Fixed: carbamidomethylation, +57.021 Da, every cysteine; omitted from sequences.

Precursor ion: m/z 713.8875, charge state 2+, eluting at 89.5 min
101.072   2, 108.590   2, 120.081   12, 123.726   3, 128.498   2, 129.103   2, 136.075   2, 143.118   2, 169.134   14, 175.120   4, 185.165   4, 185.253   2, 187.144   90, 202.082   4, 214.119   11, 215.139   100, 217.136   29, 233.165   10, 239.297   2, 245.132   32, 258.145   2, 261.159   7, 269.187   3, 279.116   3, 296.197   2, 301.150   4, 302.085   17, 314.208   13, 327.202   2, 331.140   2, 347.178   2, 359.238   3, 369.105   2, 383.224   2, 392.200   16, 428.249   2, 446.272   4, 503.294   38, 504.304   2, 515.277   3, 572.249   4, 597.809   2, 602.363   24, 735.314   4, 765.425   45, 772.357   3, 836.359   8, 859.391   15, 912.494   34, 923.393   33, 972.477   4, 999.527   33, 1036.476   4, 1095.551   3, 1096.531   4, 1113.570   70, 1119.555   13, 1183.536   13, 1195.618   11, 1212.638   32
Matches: {"TLVNSFYVGSLAR": "99%"}
Formula: C65H103N17O19
Theoretical neutral mass: 1425.7616 Da
Intensity explained: 67%
Bonds covered: 10 of 12
Protein's organism: Liquorilactobacillus hordei
Neutral mass: 1425.760 Da
Order not shown by the fragments: T1-L2, L11-A12
Ions assigned: 215.139 b2 | 187.144 a2 | 1113.570 y10 | 765.425 y7 | 503.294 y5 | 912.494 y8 | 999.527 y9 | 1212.638 y11 | 602.363 y6 | 314.208 b3 | 120.081 F immonium | 214.119 internal-VN | 1195.618 y11-17 | 175.120 y1 | 301.150 internal-VNS | 446.272 y4 | 202.082 internal-NS | 359.238 y3 | 1095.551 y10-18 | 515.277 b5 | 428.249 b4 | 327.202 internal-LVN | 136.075 Y immonium | 296.197 b3-18 | 258.145 internal-GSL

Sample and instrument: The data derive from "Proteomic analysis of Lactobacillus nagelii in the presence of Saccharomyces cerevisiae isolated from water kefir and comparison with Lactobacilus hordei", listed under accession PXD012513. Recorded for this sample: organism: Liquorilactobacillus hordei; strain: TMW 1.1822; material: whole culture cells; treatment: none (single culture); time: 10 hour; medium: water kefir medium. The digest was prepared with trypsin. Mass spectrometer Q Exactive HF, fragmentation HCD.